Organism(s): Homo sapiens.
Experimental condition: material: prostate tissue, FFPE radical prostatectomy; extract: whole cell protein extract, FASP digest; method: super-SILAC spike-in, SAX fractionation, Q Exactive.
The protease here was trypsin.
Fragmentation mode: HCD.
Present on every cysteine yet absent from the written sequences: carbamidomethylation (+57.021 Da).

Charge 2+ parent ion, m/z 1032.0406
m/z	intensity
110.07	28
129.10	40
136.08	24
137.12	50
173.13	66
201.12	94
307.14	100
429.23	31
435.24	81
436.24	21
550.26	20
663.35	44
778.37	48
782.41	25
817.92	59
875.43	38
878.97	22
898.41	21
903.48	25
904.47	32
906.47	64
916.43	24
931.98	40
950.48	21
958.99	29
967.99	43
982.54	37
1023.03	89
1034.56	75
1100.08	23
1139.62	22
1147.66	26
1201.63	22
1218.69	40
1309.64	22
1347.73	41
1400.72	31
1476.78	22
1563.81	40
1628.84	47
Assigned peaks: 129.10 y1-H2O | 173.13 a2 | 201.12 b2 | 307.14 y2 | 429.23 b4 | 435.24 y3 | 550.26 y4 | 663.35 y5 | 778.37 y6 | 782.41 y13^2 | 817.92 y14^2 | 875.43 y15^2 | 878.97 b16^2 | 898.41 b9-H2O | 906.47 y7 | 916.43 b9 | 931.98 y16^2 | 950.48 b17-NH3^2 | 958.99 b17^2 | 1023.03 p-H2O^2 | 1034.56 y8 | 1147.66 y9 | 1218.69 y10 | 1347.73 y11 | 1400.72 b13 | 1476.78 y12 | 1563.81 y13 | 1628.84 b15
Assignment: SLLDASEEAIKKDLDKCK
Assignment confidence: 0.99
Runners-up: none close
PTMs: only the fixed ones
Elemental formula: C87H151N23O32S
Calculated mass: 2062.0616 Da
Precursor error: +2.4 ppm
Bond coverage: 16 of 17
Protein's organism: Homo sapiens
Residues whose order the peaks leave open: S1-L2